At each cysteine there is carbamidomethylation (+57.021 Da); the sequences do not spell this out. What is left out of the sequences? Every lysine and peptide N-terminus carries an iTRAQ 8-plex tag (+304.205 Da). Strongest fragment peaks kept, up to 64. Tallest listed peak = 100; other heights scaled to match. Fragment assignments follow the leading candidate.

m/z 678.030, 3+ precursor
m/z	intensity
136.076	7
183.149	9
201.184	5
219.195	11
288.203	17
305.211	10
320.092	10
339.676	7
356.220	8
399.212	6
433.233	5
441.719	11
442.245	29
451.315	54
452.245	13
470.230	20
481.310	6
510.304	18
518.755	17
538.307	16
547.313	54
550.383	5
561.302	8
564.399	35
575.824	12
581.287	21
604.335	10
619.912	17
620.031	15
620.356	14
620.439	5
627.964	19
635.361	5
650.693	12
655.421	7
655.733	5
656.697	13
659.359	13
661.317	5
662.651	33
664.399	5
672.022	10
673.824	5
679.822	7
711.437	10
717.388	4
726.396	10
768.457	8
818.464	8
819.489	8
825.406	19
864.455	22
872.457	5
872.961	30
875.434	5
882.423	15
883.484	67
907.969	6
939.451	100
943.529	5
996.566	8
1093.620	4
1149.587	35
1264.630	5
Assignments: 451.315 = y1 +K; 564.399 = y2 +L; 711.437 = y3 +M(+15.99); 356.220 = y3(2+); 768.457 = y4 +G; 883.484 = y5 +D; 442.245 = y5(2+); 996.566 = y6 +L; 1093.620 = y7 +P; 547.313 = y7(2+); 575.824 = y8(2+) +G; 604.335 = y9(2+) +G; 726.396 = y11(2+) +PF; 452.245 = b1 +M(+15.99); 581.287 = b2 +E; 825.406 = b4 +PF; 882.423 = b5 +G; 939.451 = b6 +G; 1149.587 = b8 +PL; 819.489 = y5-CH4SO; 538.307 = y7-H2O(2+); 717.388 = y11-H2O(2+); 656.697 = prec-CH4SO(3+); 672.022 = prec-H2O(3+); 320.092 = int(DGM(+15.99)); 305.211 = intact tag
Putative peptide: M(+15.99)EPFGGPLDGM(+15.99)LK 0.99
Formula: C76[13C]14H146N20[15N]2O26S2
Protein match: Uncharacterized protein (PHATRDRAFT_54686, B7G2A6)
Precursor neutral mass: 2031.068 Da
Order taken from the database: P3-F4

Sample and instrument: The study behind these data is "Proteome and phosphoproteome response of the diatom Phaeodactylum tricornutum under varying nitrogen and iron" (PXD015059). The sample under study is from Phaeodactylum tricornutum. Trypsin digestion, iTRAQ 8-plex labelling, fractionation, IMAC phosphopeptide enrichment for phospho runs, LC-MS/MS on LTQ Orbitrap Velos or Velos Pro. Digested with trypsin. The mass spectrometer used for acquisition was LTQ Orbitrap Velos.